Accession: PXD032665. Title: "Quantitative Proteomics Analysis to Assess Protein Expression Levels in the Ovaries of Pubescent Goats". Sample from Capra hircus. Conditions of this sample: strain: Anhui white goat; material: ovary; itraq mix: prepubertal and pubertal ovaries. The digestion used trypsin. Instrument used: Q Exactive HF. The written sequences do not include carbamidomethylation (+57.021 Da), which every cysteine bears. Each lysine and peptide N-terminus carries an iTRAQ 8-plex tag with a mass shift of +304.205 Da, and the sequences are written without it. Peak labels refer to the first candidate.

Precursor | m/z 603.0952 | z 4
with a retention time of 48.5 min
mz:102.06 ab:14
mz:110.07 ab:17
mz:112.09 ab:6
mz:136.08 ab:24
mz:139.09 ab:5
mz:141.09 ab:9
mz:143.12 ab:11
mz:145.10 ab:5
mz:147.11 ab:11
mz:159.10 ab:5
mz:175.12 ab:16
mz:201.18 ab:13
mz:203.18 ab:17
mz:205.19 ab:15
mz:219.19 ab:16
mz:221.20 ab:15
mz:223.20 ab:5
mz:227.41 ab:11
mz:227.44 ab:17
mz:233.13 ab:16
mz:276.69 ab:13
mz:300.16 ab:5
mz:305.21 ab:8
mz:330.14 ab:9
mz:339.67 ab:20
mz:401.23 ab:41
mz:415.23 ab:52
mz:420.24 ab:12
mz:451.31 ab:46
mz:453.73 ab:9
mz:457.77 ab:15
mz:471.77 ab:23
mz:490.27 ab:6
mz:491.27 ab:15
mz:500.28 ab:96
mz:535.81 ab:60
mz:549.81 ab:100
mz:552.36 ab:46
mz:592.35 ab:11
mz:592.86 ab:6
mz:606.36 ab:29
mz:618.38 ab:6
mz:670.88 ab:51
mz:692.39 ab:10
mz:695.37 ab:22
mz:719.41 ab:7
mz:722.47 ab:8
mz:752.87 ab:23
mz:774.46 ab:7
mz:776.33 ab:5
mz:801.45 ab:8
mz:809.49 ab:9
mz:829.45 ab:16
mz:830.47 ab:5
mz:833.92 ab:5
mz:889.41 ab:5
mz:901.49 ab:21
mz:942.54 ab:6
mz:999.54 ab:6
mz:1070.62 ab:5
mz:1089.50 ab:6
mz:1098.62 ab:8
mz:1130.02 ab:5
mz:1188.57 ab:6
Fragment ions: 549.81 is b7^2, 500.28 is b6^2, 415.23 is b4^2, 670.88 is b9^2, 451.31 is y1, 552.36 is y2, 606.36 is b8^2, 136.08 is imm Y, 471.77 is b5^2, 110.07 is imm H, 829.45 is b4, 491.27 is b6-H2O^2, 102.06 is imm E, 276.69 is y2^2, 692.39 is b3, 809.49 is y5, 722.47 is y4, 1098.62 is b7, 719.41 is b10^2, 999.54 is b6, 942.54 is b5
Best match: Q(-nh3)LYHLGVIEPYSGLTK
Chance of being right: 0.70